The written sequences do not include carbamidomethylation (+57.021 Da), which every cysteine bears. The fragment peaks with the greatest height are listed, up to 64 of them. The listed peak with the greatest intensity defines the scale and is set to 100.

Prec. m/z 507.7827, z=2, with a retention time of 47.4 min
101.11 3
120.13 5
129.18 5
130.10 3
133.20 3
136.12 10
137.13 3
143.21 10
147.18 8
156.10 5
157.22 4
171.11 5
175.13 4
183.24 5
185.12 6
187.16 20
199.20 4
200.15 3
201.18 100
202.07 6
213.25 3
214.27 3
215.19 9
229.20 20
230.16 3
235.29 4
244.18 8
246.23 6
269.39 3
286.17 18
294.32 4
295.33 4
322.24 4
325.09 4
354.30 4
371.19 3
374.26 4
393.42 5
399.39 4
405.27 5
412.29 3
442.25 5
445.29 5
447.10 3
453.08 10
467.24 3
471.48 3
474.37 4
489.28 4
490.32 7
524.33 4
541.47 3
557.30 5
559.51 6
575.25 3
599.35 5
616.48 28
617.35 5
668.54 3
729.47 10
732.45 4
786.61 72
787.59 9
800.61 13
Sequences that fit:
1) DIGLGNAGAVK (confidence 0.99)
Modifications: none
Elemental formula: C43H75N13O15
Precursor mass error: +0.3 ppm
From protein: Maltose ABC transporter, periplasmic maltose-binding protein (DR_0561, Q9RWV4)
Taxon: Deinococcus radiodurans
Precursor neutral mass: 1013.551 Da
Order taken from the database: D1-I2, G5-N6, G8-A9
Peak assignments:
101.11 3 unknown
120.13 5 unknown
129.18 5 y1-H2O
130.10 3 unknown
133.20 3 unknown
136.12 10 unknown
137.13 3 unknown
143.21 10 unknown
147.18 8 y1
156.10 5 unknown
157.22 4 unknown
171.11 5 unknown
175.13 4 unknown
183.24 5 unknown
185.12 6 unknown
187.16 20 unknown
199.20 4 unknown
200.15 3 unknown
201.18 100 a2
202.07 6 unknown
213.25 3 unknown
214.27 3 unknown
215.19 9 unknown
229.20 20 b2
230.16 3 unknown
235.29 4 unknown
244.18 8 unknown
246.23 6 y2
269.39 3 unknown
286.17 18 b3
294.32 4 unknown
295.33 4 unknown
322.24 4 unknown
325.09 4 unknown
354.30 4 unknown
371.19 3 unknown
374.26 4 y4
393.42 5 unknown
399.39 4 b4
405.27 5 unknown
412.29 3 unknown
442.25 5 unknown
445.29 5 y5
447.10 3 unknown
453.08 10 unknown
467.24 3 unknown
471.48 3 unknown
474.37 4 unknown
489.28 4 unknown
490.32 7 unknown
524.33 4 unknown
541.47 3 unknown
557.30 5 unknown
559.51 6 unknown
575.25 3 unknown
599.35 5 y7-NH3
616.48 28 y7
617.35 5 y7 isotope
668.54 3 unknown
729.47 10 y8
732.45 4 unknown
786.61 72 y9
787.59 9 y9 isotope
800.61 13 unknown

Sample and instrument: The protease here was trypsin. Fragmented by HCD. Low-resolution MS/MS; allow 0.5 m/z on fragment masses.